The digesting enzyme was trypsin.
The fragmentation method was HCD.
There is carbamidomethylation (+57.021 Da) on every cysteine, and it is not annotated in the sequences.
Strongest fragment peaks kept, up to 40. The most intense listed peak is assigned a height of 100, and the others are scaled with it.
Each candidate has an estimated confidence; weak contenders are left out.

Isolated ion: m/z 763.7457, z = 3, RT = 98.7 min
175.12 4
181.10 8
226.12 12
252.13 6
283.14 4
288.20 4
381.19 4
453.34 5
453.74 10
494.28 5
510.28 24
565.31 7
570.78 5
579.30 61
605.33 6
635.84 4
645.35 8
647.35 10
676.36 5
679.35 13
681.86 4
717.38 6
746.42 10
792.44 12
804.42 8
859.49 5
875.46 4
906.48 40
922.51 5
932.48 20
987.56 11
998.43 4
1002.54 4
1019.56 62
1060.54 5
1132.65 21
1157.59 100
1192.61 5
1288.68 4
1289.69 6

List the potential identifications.
1. [+43.0058]-TVHLANLNLLPQGAQATSELR - 99%

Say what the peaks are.
1157.59 = y11+, 1019.56 = b9+, 579.30 = y11++, 906.48 = b8+, 510.28 = b9++, 1132.65 = b10+, 932.48 = y9+, 679.35 = b6+, 226.12 = b2-H2O+, 792.44 = b7+, 453.74 = b8++, 804.42 = y7+, 565.31 = b5+, 605.33 = y5+, 676.36 = y6+, 494.28 = b4+, 570.78 = y11-NH3++, 1060.54 = y10+, 288.20 = y2+, 381.19 = b3+, 175.12 = y1+, 635.84 = y12++, 1002.54 = b9-NH3+, 875.46 = y8+, 283.14 = int(PQG)

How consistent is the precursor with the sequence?
m/z calculated: 763.7485. Resulting error: -3.7 ppm.

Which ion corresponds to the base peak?
The signal at m/z 1157.59 corresponds to y11+, namely the last 11 residues (PQGAQATSELR), charge 1+.

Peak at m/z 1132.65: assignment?
m/z 1132.65 is b10+: the first 10 residues (TVHLANLNLL), charge 1+.